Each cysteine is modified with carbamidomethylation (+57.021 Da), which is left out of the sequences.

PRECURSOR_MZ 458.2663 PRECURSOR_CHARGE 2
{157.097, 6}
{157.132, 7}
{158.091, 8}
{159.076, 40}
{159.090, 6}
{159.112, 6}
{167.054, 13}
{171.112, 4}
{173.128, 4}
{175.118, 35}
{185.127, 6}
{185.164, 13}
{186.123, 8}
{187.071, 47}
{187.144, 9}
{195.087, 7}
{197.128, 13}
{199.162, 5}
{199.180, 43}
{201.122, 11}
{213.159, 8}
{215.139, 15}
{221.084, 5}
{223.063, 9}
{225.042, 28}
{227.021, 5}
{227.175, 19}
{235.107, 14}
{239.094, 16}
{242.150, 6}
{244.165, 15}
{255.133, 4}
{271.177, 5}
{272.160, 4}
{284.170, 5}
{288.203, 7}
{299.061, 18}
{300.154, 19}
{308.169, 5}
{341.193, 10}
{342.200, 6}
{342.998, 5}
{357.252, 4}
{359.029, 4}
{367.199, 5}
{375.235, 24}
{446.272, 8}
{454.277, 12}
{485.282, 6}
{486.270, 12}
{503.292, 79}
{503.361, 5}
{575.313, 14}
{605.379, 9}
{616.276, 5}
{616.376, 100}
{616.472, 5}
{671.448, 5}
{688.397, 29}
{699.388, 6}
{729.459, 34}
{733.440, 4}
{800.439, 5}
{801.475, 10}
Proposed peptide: DALLQSLR [secure]
Monoisotopic mass: 914.5185 Da | Matched intensity: 50% | Cleavages seen: 6 of 7 | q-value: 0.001 | Neutral mass: 914.518 Da | Order not fixed by the main ion series: D1-A2
Annotation: int(AL-CO) 157.13, y(1)-NH3+ 158.09, a(2)+ 159.08, int(SL-CO) 173.13, y(1)+ 175.12, int(AL) 185.13, b(2)+ 187.07, int(SL) 201.12, int(LQ) 242.15, y(2)-NH3+ 271.18, a(3)+ 272.16, y(2)+ 288.20, b(3)+ 300.15, y(3)+ 375.24, y(4)-H2O+ 485.28, y(4)-NH3+ 486.27, y(4)+ 503.29, y(5)+ 616.38, y(6)+ 729.46
Probably co-isolated: ILLESAIR (2+), giving b(2)+ 227.18, y(4)+ 446.27, y(5)+ 575.31, y(6)+ 688.40, y(7)+ 801.48

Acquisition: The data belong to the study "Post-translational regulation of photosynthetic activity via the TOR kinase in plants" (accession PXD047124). Source organism: Nicotiana benthamiana. The sample: material: leaf; treatment: biotin labelling; time: 30 min; extract: streptavidin enrichment of biotinylated proteins. The proteins were cleaved with trypsin. The measurements used Q Exactive as the mass spectrometer and HCD for fragmentation.